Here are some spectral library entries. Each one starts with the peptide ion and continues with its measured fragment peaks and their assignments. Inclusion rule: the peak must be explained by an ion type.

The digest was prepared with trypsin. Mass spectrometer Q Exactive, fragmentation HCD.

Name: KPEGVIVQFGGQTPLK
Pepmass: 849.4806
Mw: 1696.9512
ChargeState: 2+
mzs: [120.0806, 129.1019, 130.0859, 147.1122, 226.1537, 355.1973, 357.2485, 511.2855, 624.3720, 682.3923, 700.3999, 723.4357, 785.4395, 840.4777, 840.9802, 1074.5917, 1187.6749, 1341.7104, 1343.7657, 1472.8164]
intensities: [33, 45, 21, 42, 39, 27, 63, 34, 30, 25, 25, 23, 56, 78, 100, 42, 37, 33, 37, 24]
assignment: ["Imm-F", "y1-18", "y1-17", "y1", "b2", "b3", "y3", "b5", "b6", "y7-18", "y7", "b7", "y15^2+", "precursor-18^2+", "precursor-17^2+", "y10", "y11", "b13", "y13", "y14"]
Probability: 99%